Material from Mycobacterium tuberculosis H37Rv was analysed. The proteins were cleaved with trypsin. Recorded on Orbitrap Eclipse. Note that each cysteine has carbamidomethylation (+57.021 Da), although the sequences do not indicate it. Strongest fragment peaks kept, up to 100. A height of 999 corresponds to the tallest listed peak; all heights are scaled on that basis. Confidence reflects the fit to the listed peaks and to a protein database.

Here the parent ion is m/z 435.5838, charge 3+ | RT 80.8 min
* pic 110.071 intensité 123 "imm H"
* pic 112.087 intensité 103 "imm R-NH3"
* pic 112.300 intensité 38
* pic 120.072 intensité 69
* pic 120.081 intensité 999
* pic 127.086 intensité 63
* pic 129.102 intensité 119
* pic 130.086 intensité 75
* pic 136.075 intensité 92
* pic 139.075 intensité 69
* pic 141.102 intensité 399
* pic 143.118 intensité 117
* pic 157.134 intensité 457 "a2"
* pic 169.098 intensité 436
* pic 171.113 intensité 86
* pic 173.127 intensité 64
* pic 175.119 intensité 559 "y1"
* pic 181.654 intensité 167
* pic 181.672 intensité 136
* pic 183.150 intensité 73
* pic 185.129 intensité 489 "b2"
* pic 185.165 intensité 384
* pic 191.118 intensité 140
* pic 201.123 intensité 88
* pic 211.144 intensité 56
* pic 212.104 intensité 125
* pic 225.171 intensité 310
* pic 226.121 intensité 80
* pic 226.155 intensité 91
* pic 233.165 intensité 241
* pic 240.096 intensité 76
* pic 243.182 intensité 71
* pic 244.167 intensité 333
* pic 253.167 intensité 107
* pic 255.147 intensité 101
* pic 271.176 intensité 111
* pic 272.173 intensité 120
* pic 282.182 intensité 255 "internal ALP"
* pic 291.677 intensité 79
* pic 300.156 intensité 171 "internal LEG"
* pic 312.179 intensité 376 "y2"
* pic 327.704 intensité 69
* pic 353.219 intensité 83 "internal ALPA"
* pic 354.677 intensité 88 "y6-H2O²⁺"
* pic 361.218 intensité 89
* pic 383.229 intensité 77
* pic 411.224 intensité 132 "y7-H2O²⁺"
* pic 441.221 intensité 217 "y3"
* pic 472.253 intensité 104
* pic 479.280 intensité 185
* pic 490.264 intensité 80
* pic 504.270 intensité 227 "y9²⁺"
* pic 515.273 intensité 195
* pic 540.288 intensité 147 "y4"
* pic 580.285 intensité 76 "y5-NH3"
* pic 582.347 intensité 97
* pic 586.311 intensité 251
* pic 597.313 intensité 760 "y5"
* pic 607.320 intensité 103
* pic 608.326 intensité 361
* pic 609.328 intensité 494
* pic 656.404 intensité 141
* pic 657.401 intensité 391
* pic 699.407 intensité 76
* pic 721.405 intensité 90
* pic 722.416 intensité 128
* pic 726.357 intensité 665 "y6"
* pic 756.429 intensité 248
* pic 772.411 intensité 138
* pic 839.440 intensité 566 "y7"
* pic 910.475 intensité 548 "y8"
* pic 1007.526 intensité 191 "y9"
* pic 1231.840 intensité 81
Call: IALPALEGVEHR (99%)
Mods: none | Formula: C58H97N17O17 | Theoretical neutral mass: 1303.7248 Da | Cleavages seen: 10 of 11 | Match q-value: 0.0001 | Taxon: Mycobacterium tuberculosis | Observed mass: 1303.730 Da